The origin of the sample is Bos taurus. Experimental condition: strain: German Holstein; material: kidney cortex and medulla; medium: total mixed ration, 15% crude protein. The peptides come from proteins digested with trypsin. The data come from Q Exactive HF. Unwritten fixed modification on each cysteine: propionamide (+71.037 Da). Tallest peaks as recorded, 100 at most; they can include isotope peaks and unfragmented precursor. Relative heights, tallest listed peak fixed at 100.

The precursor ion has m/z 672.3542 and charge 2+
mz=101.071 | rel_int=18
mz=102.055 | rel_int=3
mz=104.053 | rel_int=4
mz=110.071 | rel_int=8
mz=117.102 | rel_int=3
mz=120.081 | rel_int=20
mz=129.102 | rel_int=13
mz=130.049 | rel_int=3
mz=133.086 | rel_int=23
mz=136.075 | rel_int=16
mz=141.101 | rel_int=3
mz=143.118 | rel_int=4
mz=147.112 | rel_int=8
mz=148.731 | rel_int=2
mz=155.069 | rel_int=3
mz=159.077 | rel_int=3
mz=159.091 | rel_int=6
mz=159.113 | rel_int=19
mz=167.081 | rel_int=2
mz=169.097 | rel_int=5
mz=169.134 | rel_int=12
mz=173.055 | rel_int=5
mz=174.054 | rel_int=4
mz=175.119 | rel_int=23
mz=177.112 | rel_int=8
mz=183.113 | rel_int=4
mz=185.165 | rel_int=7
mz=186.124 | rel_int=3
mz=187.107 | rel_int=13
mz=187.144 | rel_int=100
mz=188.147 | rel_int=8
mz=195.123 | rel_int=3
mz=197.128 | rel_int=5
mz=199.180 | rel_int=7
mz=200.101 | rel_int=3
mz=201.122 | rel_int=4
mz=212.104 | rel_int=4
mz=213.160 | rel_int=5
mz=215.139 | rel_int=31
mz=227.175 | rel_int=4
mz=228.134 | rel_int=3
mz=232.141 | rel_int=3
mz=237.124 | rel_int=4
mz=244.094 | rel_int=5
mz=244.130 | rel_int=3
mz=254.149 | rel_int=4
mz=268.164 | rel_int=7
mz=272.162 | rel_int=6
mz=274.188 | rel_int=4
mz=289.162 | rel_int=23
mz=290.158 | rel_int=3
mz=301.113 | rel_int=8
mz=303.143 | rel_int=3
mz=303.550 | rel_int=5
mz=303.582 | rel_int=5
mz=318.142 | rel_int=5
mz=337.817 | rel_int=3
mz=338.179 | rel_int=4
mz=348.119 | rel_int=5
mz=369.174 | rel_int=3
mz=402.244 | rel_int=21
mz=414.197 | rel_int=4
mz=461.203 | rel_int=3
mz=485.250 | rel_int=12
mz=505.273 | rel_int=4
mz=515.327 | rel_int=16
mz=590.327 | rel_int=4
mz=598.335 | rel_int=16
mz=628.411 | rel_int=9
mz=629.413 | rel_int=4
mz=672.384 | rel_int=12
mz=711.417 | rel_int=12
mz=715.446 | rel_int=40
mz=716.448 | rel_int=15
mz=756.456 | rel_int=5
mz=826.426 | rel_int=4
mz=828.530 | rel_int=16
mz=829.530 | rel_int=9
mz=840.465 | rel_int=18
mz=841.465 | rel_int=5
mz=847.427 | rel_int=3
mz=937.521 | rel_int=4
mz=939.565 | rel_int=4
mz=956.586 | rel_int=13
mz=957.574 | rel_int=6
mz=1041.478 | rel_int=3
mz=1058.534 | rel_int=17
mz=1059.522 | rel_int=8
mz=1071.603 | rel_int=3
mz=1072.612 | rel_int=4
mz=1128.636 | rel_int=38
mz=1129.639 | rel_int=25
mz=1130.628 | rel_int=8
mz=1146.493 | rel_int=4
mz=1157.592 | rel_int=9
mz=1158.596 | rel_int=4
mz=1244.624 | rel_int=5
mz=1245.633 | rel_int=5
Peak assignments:
102.055,imm. E
120.081,imm. F
136.075,imm. Y
159.091,imm. W
159.113,a2
169.097,b2-H2O
175.119,y1
187.107,b2
268.164,b3-H2O
338.179,y2
461.203,internal W[Dioxidation]EL
485.250,y3
598.335,y4
711.417,y5
840.465,y6
841.465,y6 isotope
1058.534,y7
1157.592,y8
1158.596,y8 isotope
1244.624,y9
1245.633,y9 isotope
Match: VSVW[Dioxidation]ELLFYR, probability 0.90
Mods: dioxidation on W4; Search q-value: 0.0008; Protein match: Epiplakin 1 (EPPK1, A0A3Q1LMV9); Order taken from the database: none